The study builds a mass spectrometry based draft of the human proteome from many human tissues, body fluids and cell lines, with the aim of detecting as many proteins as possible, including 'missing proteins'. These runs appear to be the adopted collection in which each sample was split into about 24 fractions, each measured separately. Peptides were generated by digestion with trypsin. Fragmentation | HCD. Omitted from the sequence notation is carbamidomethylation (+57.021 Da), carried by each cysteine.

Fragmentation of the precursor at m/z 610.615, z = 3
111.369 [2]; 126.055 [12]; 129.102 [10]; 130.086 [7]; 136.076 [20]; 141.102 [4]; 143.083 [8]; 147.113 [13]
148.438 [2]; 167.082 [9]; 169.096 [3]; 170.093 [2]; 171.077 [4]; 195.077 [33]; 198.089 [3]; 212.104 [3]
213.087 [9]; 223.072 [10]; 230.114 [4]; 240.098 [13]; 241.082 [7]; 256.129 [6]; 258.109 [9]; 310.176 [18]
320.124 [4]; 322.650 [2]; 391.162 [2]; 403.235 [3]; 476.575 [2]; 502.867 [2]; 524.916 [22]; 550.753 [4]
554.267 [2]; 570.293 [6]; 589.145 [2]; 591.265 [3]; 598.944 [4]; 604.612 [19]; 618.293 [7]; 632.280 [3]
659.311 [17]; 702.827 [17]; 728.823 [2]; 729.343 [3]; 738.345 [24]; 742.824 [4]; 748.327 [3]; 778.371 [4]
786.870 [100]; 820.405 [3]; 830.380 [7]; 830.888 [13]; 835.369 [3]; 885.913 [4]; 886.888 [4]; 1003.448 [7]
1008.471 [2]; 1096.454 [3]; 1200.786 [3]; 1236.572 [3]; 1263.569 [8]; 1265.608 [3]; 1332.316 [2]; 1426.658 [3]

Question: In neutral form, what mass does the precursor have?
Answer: 1828.823 Da, where the mass equals 3 times (m/z − 1.00728).

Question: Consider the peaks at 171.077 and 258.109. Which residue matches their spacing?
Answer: Here the gap is 87.032, a match for serine (S) with its residue mass of 87.032.

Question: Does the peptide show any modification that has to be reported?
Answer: Yes. Mods: acetylation on the N-terminus.

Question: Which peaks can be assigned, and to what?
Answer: 129.102 y1-H2O | 130.086 y1-NH3 | 136.076 Imm-Y | 141.102 internal PA-CO | 143.083 a1 | 147.113 y1 | 169.096 internal PA | 171.077 b1 | 230.114 a2 | 240.098 b2-H2O | 241.082 b2-NH3 | 256.129 internal SPA | 258.109 b2 | 310.176 y2 | 524.916 y13+++ | 570.293 y4 | 604.612 precursor-H2O+++ | 659.311 y10++ | 702.827 y11++ | 729.343 y12-H2O++ | 738.345 y12++ | 748.327 internal PERDYS | 786.870 y13++ | 830.380 y14++ | 830.888 y14++ isotope

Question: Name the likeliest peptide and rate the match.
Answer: (ac)-QSPASPERDYSPYYK
Estimated confidence: high